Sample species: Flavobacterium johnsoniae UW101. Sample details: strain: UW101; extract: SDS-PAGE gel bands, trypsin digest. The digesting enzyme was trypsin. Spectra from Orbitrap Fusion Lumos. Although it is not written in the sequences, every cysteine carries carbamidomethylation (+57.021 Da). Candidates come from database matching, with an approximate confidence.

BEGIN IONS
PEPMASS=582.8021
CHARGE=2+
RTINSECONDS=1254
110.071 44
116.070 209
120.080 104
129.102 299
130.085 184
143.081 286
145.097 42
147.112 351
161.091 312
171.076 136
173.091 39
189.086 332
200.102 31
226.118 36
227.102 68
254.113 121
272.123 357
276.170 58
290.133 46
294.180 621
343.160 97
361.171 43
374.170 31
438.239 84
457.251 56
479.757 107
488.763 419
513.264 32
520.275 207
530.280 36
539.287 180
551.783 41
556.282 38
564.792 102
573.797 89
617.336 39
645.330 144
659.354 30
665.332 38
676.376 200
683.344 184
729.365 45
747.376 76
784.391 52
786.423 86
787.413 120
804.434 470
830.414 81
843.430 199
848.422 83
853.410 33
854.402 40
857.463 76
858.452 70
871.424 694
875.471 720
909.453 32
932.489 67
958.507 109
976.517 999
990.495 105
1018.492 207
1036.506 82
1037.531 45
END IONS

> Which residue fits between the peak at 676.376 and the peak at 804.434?
Observed difference: 128.058. Matching residue: glutamine (Q). Residue mass: 128.059.

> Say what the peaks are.
120.080: imm(F); 129.102: y1-H2O+; 130.085: y1-NH3+; 145.097: int. TA-CO; 147.112: y1+; 161.091: a2+; 171.076: b2-H2O+; 173.091: int. TA; 189.086: b2+; 200.102: int. AQ; 227.102: int. PE; 272.123: b3-H2O+; 276.170: y2-H2O+; 290.133: b3+; 294.180: y2+; 343.160: b4-H2O+; 361.171: b4+; 374.170: int. PEF; 438.239: y7++; 457.251: int. TAQR; 479.757: y8-H2O++; 488.763: y8++; 520.275: y4+; 530.280: y9-H2O++; 539.287: y9++; 573.797: prec-H2O++; 617.336: a6+; 645.330: b6+; 659.354: y5-NH3+; 676.376: y5+; 786.423: y6-H2O+; 787.413: y6-NH3+; 804.434: y6+; 843.430: a8+; 853.410: b8-H2O+; 854.402: b8-NH3+; 857.463: y7-H2O+; 858.452: y7-NH3+; 871.424: b8+; 875.471: y7+; 958.507: y8-H2O+; 976.517: y8+; 990.495: a9+; 1018.492: b9+

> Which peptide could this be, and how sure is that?
#1 STTAQRPEFK, high